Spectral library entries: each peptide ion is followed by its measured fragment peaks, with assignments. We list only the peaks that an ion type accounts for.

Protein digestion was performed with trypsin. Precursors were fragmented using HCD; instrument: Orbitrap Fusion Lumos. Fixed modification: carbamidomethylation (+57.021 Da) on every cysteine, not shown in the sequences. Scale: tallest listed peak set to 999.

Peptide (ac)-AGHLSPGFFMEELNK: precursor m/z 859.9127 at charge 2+
147.113 97 y1
261.155 157 y2
280.139 341 a3
308.135 999 b3
393.224 131 a4
421.219 598 b4
490.239 151 b5-18
508.251 481 b5
910.428 116 y7
1211.574 515 y10
1298.604 508 y11
Confidence: very high, 99%

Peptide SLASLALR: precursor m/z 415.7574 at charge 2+
112.087 43 imm. R-17
157.108 34 y1-18
158.092 90 y1-17
173.128 999 a2
175.119 350 y1
183.113 38 b2-18
201.123 277 b2
272.160 57 b3
288.202 48 y2
359.240 52 y3
472.324 56 y4
559.355 255 y5
612.384 38 y6-18
630.392 648 y6
Confidence: very high, 99%

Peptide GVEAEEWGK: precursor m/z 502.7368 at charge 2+
102.055 69 imm. E
129.102 999 a2
130.086 29 y1-17
147.112 49 y1
157.097 212 b2
159.091 62 imm. W
173.091 29 internal-EA-28
183.076 42 internal-EA-18
186.124 25 y2-18
187.107 49 y2-17
201.086 27 internal-EA
204.134 183 y2
241.081 36 internal-EE-18
258.144 16 a3
259.092 37 internal-EE
286.139 60 b3
312.118 44 internal-EAE-18
330.129 24 internal-EAE
357.176 15 b4
390.213 244 y3
459.171 38 internal-EAEE
493.736 18 p-18^2
516.208 20 internal-AEEW
519.255 111 y4
630.288 54 y5-18
648.297 152 y5
719.334 370 y6
830.366 144 y7-18
848.377 613 y7
Confidence: very high, 99%